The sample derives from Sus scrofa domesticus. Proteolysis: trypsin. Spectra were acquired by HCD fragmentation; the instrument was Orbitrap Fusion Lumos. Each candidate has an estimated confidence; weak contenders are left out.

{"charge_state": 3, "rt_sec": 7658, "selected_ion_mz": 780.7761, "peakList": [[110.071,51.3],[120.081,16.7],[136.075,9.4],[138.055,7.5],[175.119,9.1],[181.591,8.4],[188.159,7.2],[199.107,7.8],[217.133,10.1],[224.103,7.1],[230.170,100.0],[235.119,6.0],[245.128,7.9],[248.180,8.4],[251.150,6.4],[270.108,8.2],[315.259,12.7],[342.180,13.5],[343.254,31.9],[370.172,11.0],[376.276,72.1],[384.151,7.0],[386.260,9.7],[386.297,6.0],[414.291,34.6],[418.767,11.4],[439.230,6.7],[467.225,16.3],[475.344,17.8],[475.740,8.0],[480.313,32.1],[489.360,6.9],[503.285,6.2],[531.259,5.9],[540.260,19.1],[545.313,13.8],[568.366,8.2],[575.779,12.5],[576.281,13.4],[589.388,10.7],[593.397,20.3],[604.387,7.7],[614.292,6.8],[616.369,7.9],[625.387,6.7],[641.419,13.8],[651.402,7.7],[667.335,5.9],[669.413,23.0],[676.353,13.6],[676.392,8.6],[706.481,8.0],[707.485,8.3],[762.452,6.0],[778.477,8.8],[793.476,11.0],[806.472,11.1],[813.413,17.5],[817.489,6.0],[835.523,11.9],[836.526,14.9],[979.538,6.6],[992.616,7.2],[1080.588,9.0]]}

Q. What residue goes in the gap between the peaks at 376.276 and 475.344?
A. Difference 99.068, in line with valine (V) (residue mass 99.068).

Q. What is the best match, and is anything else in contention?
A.
1) (+229.16)-LAPGTHPPFITFNNEVK(+229.16): 0.99

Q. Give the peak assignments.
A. 230.170 [whole tag], 376.276 [y1], 110.071 [Imm-H], 414.291 [b2], 343.254 [b1], 669.413 [b5], 475.344 [y2], 120.081 [Imm-F], 641.419 [a5], 342.180 [internal PPF], 315.259 [a1], 806.472 [b6], 1080.588 [y7], 778.477 [a6], 568.366 [b4], 651.402 [b5-H2O], 604.387 [y3], 979.538 [y6], 386.297 [a2]